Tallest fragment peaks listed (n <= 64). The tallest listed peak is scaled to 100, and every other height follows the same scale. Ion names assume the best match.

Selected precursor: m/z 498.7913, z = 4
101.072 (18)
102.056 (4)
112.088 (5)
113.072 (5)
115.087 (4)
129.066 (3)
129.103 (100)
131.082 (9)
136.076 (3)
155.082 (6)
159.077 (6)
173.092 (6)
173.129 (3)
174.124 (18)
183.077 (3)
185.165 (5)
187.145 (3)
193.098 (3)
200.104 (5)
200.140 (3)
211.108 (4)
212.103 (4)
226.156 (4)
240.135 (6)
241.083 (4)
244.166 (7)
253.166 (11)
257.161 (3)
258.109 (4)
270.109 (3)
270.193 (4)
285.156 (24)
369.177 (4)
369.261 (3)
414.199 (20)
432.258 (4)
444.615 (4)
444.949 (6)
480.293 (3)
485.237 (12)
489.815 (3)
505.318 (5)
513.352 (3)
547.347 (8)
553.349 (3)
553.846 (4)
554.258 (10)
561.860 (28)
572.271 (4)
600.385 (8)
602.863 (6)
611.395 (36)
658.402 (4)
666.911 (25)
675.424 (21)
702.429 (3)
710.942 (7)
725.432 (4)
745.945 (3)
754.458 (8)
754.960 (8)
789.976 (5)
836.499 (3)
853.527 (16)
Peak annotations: y2 = 244.166 | y4 = 513.352 | y5 = 600.385 | y8 = 853.527 | y9++ = 505.318 | y10++ = 561.860 | y11++ = 611.395 | y12++ = 675.424 | y13++ = 710.942 | y14++ = 754.458 | y15++ = 789.976 | b2 = 285.156 | b3 = 414.199 | b4 = 485.237 | b5 = 572.271 | y2-H2O = 226.156 | y8-NH3 = 836.499 | y10-NH3++ = 553.349 | y12-NH3++ = 666.911 | y13-NH3++ = 702.429 | y14-NH3++ = 745.945 | b5-H2O = 554.258 | a1 = 129.103 | a2 = 257.161 | internal AS-CO = 131.082 | internal PG = 155.082 | internal AS = 159.077 | internal AQ = 200.104 | internal QE = 258.109 | internal LR = 270.193 | internal VLR = 369.261 | Q immonium = 101.072 | E immonium = 102.056 | R-NH3 immonium = 112.088 | y14++ iso1 = 754.960
Proposed peptide: [+57.0215]-VQEASAQVLRPGVSLRPK, probability 0.70

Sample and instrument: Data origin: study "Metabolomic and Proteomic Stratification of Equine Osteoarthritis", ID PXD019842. The origin of the sample is Equus caballus. Sample details: material: synovial fluid; extract: native (no depletion). Cleaved with trypsin. Acquired on Q Exactive.